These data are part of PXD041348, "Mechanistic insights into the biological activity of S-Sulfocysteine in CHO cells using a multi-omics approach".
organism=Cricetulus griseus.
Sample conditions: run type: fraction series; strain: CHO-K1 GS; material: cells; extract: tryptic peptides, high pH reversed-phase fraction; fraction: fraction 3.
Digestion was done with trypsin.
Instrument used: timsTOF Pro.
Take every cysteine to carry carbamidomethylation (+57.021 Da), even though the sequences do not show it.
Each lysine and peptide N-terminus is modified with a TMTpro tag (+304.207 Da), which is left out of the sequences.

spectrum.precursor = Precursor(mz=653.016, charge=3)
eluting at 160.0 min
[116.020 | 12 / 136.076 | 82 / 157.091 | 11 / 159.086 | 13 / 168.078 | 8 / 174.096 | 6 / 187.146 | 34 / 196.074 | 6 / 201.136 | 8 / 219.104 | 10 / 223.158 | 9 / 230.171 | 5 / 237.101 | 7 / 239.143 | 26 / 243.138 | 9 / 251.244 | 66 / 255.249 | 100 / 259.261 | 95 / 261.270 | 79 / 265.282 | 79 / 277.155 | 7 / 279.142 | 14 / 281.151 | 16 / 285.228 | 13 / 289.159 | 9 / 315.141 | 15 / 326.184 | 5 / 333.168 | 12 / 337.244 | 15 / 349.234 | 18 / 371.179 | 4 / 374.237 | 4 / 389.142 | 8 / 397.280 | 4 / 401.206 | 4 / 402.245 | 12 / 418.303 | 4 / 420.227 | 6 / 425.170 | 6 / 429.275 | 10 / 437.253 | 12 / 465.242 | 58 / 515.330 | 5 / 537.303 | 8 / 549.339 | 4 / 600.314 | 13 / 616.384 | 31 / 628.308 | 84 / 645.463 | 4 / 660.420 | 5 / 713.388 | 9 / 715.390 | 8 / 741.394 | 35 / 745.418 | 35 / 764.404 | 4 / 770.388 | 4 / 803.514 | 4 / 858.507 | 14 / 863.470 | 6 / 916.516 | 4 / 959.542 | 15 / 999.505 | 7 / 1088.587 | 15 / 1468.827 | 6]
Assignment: CYLQETLETIINR
Reliability: 99%
Modified residues: only the fixed ones
Formula: C79[13C]7H142N20[15N]2O27S
Monoisotopic mass: 1956.0311 Da
Matched intensity: 35%
Taxon: Cricetulus griseus
Measured neutral mass: 1956.026 Da
Residues whose order the peaks leave open: N12-R13
Labelled peaks: 628.31 -> b2; 136.08 -> Imm-Y; 465.24 -> b1; 745.42 -> y6; 741.39 -> b3; 616.38 -> y5; 959.54 -> y8; 1088.59 -> y9; 858.51 -> y7; 600.31 -> a2; 402.25 -> y3; 437.25 -> a1; 713.39 -> a3; 289.16 -> y2; 515.33 -> y4